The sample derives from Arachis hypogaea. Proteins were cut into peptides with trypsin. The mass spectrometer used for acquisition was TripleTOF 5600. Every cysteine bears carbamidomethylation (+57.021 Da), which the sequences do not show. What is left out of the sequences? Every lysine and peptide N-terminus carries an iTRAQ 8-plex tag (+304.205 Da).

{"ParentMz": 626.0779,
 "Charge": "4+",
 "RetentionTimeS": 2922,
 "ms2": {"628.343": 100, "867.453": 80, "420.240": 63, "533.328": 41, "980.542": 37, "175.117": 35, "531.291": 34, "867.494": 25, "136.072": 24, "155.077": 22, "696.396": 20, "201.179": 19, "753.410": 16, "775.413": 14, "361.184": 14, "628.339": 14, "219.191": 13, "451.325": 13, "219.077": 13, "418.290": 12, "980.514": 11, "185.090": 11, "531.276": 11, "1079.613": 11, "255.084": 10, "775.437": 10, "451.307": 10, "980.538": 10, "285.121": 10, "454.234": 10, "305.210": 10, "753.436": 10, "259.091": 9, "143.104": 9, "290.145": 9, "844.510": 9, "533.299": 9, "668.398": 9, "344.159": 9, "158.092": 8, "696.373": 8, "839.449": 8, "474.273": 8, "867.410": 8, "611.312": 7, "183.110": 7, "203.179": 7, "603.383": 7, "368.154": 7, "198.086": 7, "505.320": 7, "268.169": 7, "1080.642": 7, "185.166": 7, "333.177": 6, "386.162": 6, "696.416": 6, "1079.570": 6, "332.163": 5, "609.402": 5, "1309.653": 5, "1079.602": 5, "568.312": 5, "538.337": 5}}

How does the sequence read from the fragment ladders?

Charge 4+ and m/z 626.0779 put the neutral mass of the precursor at 2500.282 Da.

y ions in order from the C-terminus, measured from water plus a proton (19.018):
y1 175.117: +156.099 = R
y2 290.145: +115.028 = D
y3 361.184: +71.039 = A
y4 474.273: +113.089 = L/I
y5 531.291: +57.018 = G
y6 628.343: +97.052 = P
y7 775.413: +147.070 = F
Step from the final y ion to the whole peptide (MH+): 1725.88 = residues left unassigned

The b ions, taken from the N-terminus, build up from a proton (1.007):
b1 420.240: +419.233 = D with the terminal +304.21
b2 533.328: +113.088 = L/I
b3 696.396: +163.068 = Y
b4 753.410: +57.014 = G
b5 867.453: +114.043 = N
b6 980.538: +113.085 = L/I
b7 1079.602: +99.064 = V

Across the two ladders, b 1079.602 to the complement of y 775.413: 647.28 = residues left unassigned

These steps get as far as DLYGNLV[647.28]FPGLADR, leaving the gaps open. L = Leu or Ile.

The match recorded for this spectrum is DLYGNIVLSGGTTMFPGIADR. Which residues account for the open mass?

647.28: LSGGTTM, 647.295 by calculation
Peptide mass: 2500.294 Da (calculated).

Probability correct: 0.99
Ion assignments:
y1-NH3 158.09
y1 175.12
int PGI 268.17
y2 290.15
y3-NH3 344.16
y3 361.18
b1 420.24
int PGIAD 454.23
y4 474.27
y5 531.29
b2 533.33
y6-NH3 611.31
y6 628.34
a3 668.40
b3 696.40
b4 753.41
y7 775.41
b5 867.45
b6 980.54
b7 1079.60